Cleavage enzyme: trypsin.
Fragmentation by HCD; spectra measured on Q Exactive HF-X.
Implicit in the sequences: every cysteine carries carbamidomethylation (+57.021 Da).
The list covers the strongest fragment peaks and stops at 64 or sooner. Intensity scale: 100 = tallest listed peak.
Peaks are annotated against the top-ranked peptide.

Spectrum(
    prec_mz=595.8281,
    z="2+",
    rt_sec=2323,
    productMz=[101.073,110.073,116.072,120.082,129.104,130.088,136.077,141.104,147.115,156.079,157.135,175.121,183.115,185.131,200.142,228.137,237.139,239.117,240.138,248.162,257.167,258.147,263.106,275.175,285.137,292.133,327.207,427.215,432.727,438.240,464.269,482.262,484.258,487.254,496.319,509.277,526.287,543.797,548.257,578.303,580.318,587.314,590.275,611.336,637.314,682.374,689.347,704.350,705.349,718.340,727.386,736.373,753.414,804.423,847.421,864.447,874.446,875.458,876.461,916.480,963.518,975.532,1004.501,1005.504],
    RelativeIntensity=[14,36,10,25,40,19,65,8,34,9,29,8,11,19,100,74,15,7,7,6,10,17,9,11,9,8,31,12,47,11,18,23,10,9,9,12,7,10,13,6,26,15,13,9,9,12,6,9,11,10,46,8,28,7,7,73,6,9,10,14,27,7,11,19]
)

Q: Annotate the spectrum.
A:
| m/z | ion |
|---|---|
| 147.12 | y1+ |
| 275.18 | y2+ |
| 438.24 | y3+ |
| 509.28 | y4+ |
| 580.32 | y5+ |
| 727.39 | y6+ |
| 864.45 | y7+ |
| 432.73 | y7++ |
| 963.52 | y8+ |
| 482.26 | y8++ |
| 228.14 | b2+ |
| 327.21 | b3+ |
| 464.27 | b4+ |
| 611.34 | b5+ |
| 682.37 | b6+ |
| 753.41 | b7+ |
| 916.48 | b8+ |
| 129.10 | y1-H2O+ |
| 130.09 | y1-NH3+ |
| 258.15 | y2-NH3+ |
| 847.42 | y7-NH3+ |
| 200.14 | a2+ |
| 587.31 | p-NH3++ |
| 237.14 | internal VH |
| 285.14 | internal HF |
| 292.13 | internal YQ |
| 427.22 | internal HFAA |
| 101.07 | imm. Q |
| 110.07 | imm. H |
| 120.08 | imm. F |
| 136.08 | imm. Y |

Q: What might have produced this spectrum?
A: NLVHFAAYQK, 99%

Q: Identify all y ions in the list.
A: y1, y2, y3, y4, y5, y6, y7 and y8.

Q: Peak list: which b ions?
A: b2, b3, b4, b5, b6, b7 and b8.

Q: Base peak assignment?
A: The identity of the m/z 200.142 peak is a2+: the first 2 residues (NL), charge 1+, minus CO.

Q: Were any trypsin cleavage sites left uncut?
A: There are none.